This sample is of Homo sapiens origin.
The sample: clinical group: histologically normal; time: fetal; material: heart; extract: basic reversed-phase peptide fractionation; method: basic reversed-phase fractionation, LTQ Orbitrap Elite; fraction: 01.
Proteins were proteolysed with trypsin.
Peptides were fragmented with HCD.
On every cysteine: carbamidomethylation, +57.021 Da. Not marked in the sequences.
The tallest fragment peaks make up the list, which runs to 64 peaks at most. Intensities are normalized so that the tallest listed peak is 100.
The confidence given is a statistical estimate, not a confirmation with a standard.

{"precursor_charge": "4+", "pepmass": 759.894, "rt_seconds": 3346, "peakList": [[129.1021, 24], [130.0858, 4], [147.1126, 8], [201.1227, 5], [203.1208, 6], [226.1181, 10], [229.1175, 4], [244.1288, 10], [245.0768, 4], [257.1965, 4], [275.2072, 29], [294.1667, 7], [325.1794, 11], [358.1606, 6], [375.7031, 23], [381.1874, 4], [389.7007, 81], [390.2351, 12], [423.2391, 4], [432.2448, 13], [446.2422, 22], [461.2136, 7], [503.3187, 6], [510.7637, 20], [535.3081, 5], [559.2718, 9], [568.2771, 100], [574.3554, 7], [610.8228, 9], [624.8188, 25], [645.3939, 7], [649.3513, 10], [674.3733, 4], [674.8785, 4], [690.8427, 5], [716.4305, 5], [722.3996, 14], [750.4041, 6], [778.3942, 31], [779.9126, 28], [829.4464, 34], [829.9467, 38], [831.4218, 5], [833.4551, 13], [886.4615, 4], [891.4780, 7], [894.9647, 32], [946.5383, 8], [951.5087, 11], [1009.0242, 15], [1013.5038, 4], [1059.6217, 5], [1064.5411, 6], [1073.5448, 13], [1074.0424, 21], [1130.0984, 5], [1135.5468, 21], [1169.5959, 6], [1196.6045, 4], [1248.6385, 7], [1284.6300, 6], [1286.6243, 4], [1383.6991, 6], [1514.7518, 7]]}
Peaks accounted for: b9^2 = 568.2771 | b6^2 = 389.7007 | y16^2 isotope = 829.9467 | y16^2 = 829.4464 | y17^2 = 894.9647 | b6 = 778.3942 | y2 = 275.2072 | y15^2 = 779.9126 | b10^2 = 624.8188 | y1-18 = 129.1021 | b7^2 = 446.2422 | b9 = 1135.5468 | y20^2 isotope = 1074.0424 | b8^2 = 510.7637 | y19^2 = 1009.0242 | y14^2 = 722.3996 | y20^2 = 1073.5448 | y3 = 390.2351 | b5^2 = 325.1794 | y18^2 = 951.5087 | internal DK = 244.1288 | b5 = 649.3513 | b9-18^2 = 559.2718 | y1 = 147.1126 | b7 = 891.4780 | y5 = 574.3554 | y6 = 645.3939 | b10 = 1248.6385 | b2 = 294.1667 | a6 = 750.4041 | y4 = 503.3187 | y20-18^2 = 1064.5411 | internal IED = 358.1606 | y7 = 716.4305 | b4 = 535.3081 | internal DL-28 = 201.1227 | internal DL = 229.1175 | y2-18 = 257.1965 | internal ED = 245.0768 | b6-17^2 = 381.1874 | y1-17 = 130.0858
Best match: HRLQNEIEDLMVDVERSNAAAAALDKK
P(correct): 99%
Mods: none
Share of listed intensity explained: 81%
Cleavages seen: 18 of 26
Neutral mass: 3035.547 Da